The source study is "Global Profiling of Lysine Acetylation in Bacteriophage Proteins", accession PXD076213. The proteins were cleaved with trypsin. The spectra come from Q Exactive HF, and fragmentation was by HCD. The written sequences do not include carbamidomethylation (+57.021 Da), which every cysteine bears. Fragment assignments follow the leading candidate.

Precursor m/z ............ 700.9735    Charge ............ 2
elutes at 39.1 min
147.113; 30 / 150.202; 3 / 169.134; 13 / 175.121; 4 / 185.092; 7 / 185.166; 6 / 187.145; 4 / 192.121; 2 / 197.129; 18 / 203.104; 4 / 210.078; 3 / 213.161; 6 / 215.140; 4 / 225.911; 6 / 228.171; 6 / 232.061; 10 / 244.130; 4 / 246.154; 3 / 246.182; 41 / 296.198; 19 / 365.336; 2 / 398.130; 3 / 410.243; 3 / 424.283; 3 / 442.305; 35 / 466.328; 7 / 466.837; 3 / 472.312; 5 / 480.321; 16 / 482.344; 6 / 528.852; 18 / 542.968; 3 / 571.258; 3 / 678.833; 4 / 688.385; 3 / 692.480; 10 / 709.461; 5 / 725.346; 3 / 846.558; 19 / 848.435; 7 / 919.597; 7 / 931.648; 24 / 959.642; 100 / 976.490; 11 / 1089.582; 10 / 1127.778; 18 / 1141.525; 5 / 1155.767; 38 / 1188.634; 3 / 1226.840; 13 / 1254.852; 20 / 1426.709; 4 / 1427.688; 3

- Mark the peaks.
  147.11 [y(1)], 169.13 [internal PV-CO], 185.17 [a(2)], 197.13 [internal PV], 213.16 [b(2)], 228.17 [y(2)-H2O], 246.18 [y(2)], 296.20 [internal PVV], 442.31 [y(4)], 480.32 [b(9)++], 482.34 [b(4)], 528.85 [b(10)++], 692.48 [b(6)], 709.46 [y(7)], 846.56 [b(8)], 919.60 [y(9)], 931.65 [a(9)], 959.64 [b(9)], 1155.77 [b(11)]

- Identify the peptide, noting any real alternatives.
  * IVIRPLPGLPVVK 99%

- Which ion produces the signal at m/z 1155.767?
  The peak at m/z 1155.767 is b(11): the first 11 residues (IVIRPLPGLPV), charge 1+.

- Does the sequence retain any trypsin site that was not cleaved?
  None present.

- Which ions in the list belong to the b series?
  b2, b4, b6, b8, b9, b10 and b11.